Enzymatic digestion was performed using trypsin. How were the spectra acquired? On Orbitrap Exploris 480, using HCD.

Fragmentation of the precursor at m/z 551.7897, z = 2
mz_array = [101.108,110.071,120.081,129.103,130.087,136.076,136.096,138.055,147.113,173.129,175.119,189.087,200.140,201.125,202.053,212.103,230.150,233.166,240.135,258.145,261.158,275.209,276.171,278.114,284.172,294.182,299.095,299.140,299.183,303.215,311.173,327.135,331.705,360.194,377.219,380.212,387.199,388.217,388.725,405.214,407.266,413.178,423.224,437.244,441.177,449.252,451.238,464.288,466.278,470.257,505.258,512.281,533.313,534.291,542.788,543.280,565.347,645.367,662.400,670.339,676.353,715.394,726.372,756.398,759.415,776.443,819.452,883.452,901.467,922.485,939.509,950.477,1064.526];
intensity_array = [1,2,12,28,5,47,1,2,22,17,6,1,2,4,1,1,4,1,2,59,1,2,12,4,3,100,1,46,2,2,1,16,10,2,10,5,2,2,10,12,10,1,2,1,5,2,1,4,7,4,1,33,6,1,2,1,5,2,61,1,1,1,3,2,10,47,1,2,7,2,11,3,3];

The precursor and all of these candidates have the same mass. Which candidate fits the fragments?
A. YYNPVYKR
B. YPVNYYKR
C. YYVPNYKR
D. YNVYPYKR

A - YYNPVYKR.

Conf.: 0.99
Peak labels: y1 at 175.12; y2 at 303.22; y3 at 466.28; y4 at 565.35; y5 at 662.40; y5++ at 331.71; y6 at 776.44; y6++ at 388.73; y7 at 939.51; y7++ at 470.26; b2 at 327.14; b3 at 441.18; y3-NH3 at 449.25; y5-NH3 at 645.37; y6-NH3 at 759.42; y6-NH3++ at 380.21; y7-NH3 at 922.49; a2 at 299.14; prec-H2O++ at 542.79; prec-NH3++ at 543.28; int. NP at 212.10; int. YN at 278.11; int. NPV at 311.17; int. PVY at 360.19; immonium K at 101.11; immonium Y at 136.08